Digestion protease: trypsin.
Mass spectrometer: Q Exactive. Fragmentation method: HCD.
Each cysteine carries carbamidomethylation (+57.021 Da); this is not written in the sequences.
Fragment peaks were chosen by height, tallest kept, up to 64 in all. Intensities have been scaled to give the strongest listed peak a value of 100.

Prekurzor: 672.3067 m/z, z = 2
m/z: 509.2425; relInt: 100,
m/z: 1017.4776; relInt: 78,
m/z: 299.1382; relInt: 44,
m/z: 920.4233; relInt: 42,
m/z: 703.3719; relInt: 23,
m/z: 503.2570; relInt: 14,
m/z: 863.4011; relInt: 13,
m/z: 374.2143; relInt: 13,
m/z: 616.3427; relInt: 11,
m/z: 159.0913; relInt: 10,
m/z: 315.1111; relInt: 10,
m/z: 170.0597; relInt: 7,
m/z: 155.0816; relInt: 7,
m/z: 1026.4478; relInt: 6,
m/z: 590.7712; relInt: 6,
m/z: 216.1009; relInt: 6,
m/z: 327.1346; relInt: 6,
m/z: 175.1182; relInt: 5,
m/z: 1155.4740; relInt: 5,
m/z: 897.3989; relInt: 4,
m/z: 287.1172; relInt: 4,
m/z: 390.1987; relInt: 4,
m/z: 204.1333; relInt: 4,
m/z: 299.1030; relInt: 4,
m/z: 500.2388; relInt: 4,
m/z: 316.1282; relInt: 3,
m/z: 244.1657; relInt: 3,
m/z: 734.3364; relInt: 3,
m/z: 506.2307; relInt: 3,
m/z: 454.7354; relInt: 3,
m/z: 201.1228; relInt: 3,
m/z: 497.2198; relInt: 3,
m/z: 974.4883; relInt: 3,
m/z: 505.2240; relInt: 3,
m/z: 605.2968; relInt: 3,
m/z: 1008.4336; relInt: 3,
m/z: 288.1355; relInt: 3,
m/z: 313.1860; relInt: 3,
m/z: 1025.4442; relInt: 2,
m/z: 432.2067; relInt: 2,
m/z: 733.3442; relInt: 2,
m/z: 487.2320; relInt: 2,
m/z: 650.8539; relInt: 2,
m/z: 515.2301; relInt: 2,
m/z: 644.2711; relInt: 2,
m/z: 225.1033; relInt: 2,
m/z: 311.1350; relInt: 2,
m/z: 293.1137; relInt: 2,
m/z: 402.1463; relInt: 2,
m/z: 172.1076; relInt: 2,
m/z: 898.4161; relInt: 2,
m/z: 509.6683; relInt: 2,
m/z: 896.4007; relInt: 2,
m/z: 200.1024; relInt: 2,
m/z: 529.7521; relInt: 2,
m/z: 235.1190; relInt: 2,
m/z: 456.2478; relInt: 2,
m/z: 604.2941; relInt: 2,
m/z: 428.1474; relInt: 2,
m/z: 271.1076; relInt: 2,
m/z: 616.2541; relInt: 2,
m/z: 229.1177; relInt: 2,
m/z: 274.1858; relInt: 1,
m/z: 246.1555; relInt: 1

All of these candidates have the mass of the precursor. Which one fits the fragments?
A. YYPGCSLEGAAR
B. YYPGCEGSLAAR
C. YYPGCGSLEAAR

Choice A (YYPGCSLEGAAR). Matching the b and y ions to the spectrum gives 13 for A, 10 for B and 10 for C.

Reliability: confident
Fragment matches:
ion	m/z
int(PG)	155.0816
y1	175.1182
int(GAA)	200.1024
int(SL)	201.1228
y2	246.1555
a2	299.1382
int(PGC)	315.1111
b2	327.1346
y4	374.2143
int(PGCS)	402.1463
y8(2+)	432.2067
y10-18(2+)	500.2388
y5	503.2570
y10(2+)	509.2425
int(PGCSL)	515.2301
y11(2+)	590.7712
y6	616.3427
int(PGCSLE)	644.2711
y7	703.3719
y8	863.4011
y9	920.4233
y10	1017.4776